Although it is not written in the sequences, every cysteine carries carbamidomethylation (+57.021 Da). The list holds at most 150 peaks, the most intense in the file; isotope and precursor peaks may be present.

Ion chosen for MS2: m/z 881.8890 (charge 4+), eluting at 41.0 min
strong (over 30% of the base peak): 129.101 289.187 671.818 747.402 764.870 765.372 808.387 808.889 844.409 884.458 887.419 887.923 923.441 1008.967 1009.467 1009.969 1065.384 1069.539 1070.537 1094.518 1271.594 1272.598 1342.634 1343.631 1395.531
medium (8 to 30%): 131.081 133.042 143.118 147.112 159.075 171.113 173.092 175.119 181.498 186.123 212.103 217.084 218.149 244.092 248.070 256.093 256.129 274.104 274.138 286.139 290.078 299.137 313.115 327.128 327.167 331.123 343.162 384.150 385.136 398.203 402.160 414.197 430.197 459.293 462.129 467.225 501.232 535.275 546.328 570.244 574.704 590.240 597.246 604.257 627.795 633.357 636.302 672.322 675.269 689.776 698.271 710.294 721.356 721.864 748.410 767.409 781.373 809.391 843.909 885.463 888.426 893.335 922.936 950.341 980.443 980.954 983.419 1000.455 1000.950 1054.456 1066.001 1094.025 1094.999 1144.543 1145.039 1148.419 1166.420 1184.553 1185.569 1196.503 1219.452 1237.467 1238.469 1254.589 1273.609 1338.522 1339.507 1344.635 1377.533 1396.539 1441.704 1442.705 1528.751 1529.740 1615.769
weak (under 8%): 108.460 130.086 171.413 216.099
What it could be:
1. GKEDSSCEGDTATGLGDASASSVASDGQHNSSGIAAK	0.99
PTMs: only the fixed ones; Precursor mass error: +0.8 ppm; Bond coverage: 30 of 36; Protein: Transcription factor/nuclear export subunit 2 (TGME49_270930, S8F4P7); Location: 272-308; Observed mass: 3523.527 Da; Order taken from the database: G1-K2, E3-D4, C7-E8, G27-Q28, G33-I34
Identified fragments: 129.101 [y1-H2O] | 130.086 [y1-NH3] | 131.081 [TG-CO internal] | 133.042 [imm(C(cam))] | 143.118 [GL-CO internal] | 147.112 [y1] | 159.075 [TG internal] | 171.113 [GL internal] | 173.092 [TA internal] | 186.123 [b2] | 217.084 [DT internal] | 218.149 [y2] | 244.092 [GDA internal] | 248.070 [SC internal] | 256.093 [GDT-H2O internal] | 256.129 [TAT-H2O internal] | 274.104 [GDT internal] | 274.138 [TAT internal] | 286.139 [LGD internal] | 289.187 [y3] | 290.078 [CE internal] | 331.123 [GDAS internal] | 343.162 [GLGD internal] | 430.197 [b4] | 459.293 [y5] | 462.129 [CEGD internal] | 535.275 [y11++] | 546.328 [y6] | 574.704 [b11-H2O++] | 604.257 [b6] | 627.795 [y13-NH3++] | 633.357 [y7] | 636.302 [y13++] | 671.818 [y14++] | 672.322 [y14++ 13C] | 698.271 [b14++] | 721.356 [y15++] | 721.864 [y15++ 13C] | 747.402 [y8] | 748.410 [y8 13C] | 764.870 [y16++] | 765.372 [y16++ 13C] | 808.387 [y17++] | 808.889 [y17++ 13C] | 809.391 [y17++ 13C2] | 843.909 [y18++] | 844.409 [y18++ 13C] | 884.458 [y9] | 885.463 [y9 13C] | 887.419 [y19++] | 887.923 [y19++ 13C] | 888.426 [y19++ 13C2] | 893.335 [b8] | 922.936 [y20++] | 923.441 [y20++ 13C] | 950.341 [b9] | 980.443 [y21++] | 1000.455 [y22-NH3++] | 1000.950 [y22-NH3++ 13C] | 1008.967 [y22++] | 1009.467 [y22++ 13C] | 1009.969 [y22++ 13C2] | 1065.384 [b10] | 1069.539 [y11] | 1070.537 [y11 13C] | 1094.025 [y24++] | 1144.543 [y25++] | 1145.039 [y25++ 13C] | 1148.419 [b11-H2O] | 1166.420 [b11] | 1184.553 [y12] | 1219.452 [b12-H2O] | 1237.467 [b12] | 1238.469 [b12 13C] | 1254.589 [y13-NH3] | 1271.594 [y13] | 1272.598 [y13 13C] | 1273.609 [y13 13C2] | 1338.522 [b13] | 1342.634 [y14] | 1343.631 [y14 13C] | 1344.635 [y14 13C2] | 1377.533 [b14-H2O] | 1395.531 [b14] | 1396.539 [b14 13C] | 1441.704 [y15] | 1442.705 [y15 13C] | 1528.751 [y16] | 1615.769 [y17]

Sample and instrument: Sample: Toxoplasma gondii ME49. The sample: strain: ME49; extract: in-gel tryptic digest. Proteins were cut into peptides with trypsin. Source instrument: Orbitrap Eclipse.